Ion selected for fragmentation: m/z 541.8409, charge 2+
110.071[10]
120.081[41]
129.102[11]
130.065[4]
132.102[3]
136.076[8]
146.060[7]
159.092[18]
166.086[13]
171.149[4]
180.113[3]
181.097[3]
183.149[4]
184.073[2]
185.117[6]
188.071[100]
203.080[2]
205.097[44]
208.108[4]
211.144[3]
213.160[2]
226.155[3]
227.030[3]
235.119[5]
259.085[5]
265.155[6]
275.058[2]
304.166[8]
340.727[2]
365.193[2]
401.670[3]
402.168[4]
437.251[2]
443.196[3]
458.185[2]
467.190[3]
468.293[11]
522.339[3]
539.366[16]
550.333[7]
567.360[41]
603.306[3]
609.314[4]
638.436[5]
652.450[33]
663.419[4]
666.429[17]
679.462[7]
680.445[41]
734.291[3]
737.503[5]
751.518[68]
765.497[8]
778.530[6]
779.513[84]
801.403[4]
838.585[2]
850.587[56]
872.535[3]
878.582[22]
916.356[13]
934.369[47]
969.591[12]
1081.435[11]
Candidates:
#1 LPTRVIVVW (near certain)
Mods: none | Chemical formula: C53H87N13O11 | Matched intensity: 56% | Bond coverage: 7 of 8 | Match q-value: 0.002 | Observed mass: 1081.667 Da | Residues the ladder does not order: T3-R4
Identified fragments: 159.092 W immonium; 183.149 a2; 205.097 y1; 211.144 b2; 304.166 y2; 340.727 b6++; 468.293 b4; 539.366 a5; 550.333 b5-NH3; 567.360 b5; 652.450 a6; 663.419 b6-NH3; 666.429 PTRVIV internal; 680.445 b6; 751.518 a7; 779.513 b7; 850.587 a8; 872.535 y7; 878.582 b8; 969.591 y8

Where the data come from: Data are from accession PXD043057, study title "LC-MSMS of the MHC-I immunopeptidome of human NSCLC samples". The sample under study is from Homo sapiens. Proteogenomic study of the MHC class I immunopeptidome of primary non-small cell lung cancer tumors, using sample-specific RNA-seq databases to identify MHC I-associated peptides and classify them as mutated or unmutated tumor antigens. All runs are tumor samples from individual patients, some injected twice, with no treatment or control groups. Experimental condition: material: lung tumor tissue; clinical group: non-small cell lung carcinoma; extract: MHC class I immunoprecipitation (W6/32), eluted peptides. Take into account that no protease digestion was applied to these peptides. Data acquired on orbitrap.